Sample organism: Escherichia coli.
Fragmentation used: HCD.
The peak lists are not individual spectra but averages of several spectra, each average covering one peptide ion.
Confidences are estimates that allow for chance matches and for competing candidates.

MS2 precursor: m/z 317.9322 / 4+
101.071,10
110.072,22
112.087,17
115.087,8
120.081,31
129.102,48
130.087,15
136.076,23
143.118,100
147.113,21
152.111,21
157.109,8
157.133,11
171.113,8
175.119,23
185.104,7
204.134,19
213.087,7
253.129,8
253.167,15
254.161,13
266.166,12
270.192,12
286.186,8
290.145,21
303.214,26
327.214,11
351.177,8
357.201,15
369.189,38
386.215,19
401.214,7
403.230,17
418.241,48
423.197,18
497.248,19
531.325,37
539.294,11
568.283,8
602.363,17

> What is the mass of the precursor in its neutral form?
1267.700 Da, where the mass equals 4 times (m/z − 1.00728).

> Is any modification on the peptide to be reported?
No, none to report.

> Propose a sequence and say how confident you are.
#1 GIRPDQALDRK (confidence 0.99)

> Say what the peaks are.
* 143.118 = a2
* 418.241 = y3
* 129.102 = y1-H2O
* 369.189 = internal-RPD
* 531.325 = y4
* 303.214 = y2
* 152.111 = y2 2+
* 147.113 = y1
* 497.248 = internal-RPDQ
* 602.363 = y5
* 112.087 = R-NH3 immonium
* 130.087 = y1-NH3
* 357.201 = y6-NH3 2+
* 254.161 = internal-RP
* 266.166 = y4 2+
* 270.192 = internal-IR
* 327.214 = b3
* 539.294 = b5
* 101.071 = Q immonium
* 286.186 = y2-NH3
* 171.113 = b2
* 213.087 = internal-PD
* 401.214 = y3-NH3

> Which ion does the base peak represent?
The identity of the m/z 143.118 peak is a2: the first 2 residues (GI), charge 1+, minus CO.

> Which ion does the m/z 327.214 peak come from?
m/z 327.214 corresponds to b3, i.e. the first 3 residues (GIR), charge 1+.

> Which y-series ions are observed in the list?
y1, y2, y3, y4 and y5.

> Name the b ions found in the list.
b2, b3 and b5.